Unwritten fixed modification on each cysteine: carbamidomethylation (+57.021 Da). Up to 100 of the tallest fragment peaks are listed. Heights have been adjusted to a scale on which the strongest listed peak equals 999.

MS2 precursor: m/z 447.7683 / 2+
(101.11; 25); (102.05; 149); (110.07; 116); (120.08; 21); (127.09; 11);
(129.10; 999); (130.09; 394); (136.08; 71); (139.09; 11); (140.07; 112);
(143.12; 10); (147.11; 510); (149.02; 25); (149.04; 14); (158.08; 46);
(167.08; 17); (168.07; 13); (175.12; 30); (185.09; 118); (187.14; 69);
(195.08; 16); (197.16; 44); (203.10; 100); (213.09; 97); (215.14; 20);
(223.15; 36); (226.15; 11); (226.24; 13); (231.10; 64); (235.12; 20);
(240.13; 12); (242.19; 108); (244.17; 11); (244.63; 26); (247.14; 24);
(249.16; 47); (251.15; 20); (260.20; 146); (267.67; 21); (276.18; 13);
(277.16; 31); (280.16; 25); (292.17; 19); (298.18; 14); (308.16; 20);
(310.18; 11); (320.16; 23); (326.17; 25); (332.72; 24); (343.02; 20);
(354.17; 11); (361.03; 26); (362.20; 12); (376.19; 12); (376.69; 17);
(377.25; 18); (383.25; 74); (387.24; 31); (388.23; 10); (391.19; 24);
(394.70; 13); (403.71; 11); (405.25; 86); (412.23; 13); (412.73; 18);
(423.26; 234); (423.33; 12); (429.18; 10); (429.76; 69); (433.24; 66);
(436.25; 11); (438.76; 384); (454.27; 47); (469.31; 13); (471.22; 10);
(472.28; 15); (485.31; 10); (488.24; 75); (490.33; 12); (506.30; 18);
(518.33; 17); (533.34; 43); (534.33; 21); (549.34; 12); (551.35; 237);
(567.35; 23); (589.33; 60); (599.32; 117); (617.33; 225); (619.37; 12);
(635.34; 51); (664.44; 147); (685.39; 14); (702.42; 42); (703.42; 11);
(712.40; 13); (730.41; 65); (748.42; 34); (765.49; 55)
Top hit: ETIKYLK (prob. 99%)
Elemental formula: C42H71N9O12
Theoretical neutral mass: 893.5222 Da
Mass error: -0.2 ppm
Backbone bonds with an ion: 6 of 6
Precursor neutral mass: 893.522 Da
Order not shown by the fragments: none
Peak labels: 101.11 imm K, 102.05 a1, 129.10 y1-18, 130.09 y1-17, 136.08 imm Y, 147.11 y1, 187.14 int(TI-28), 203.10 a2, 213.09 b2-18, 215.14 int(TI), 231.10 b2, 242.19 y2-18, 249.16 int(YL-28), 260.20 y2, 267.67 y4-17^2+, 276.18 y4^2+, 277.16 int(YL), 292.17 int(KY), 326.17 b3-18, 332.72 y5^2+, 383.25 y6^2+, 405.25 y3-18, 423.26 y3, 438.76 precursor-18^2+, 454.27 b4-18, 472.28 b4, 506.30 int(TIKY), 518.33 int(IKYL), 533.34 y4-18, 551.35 y4, 617.33 b5-18, 635.34 b5, 664.44 y5, 730.41 b6-18, 748.42 b6, 765.49 y6

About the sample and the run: Digest: trypsin. Spectrometer: Orbitrap Exploris 480.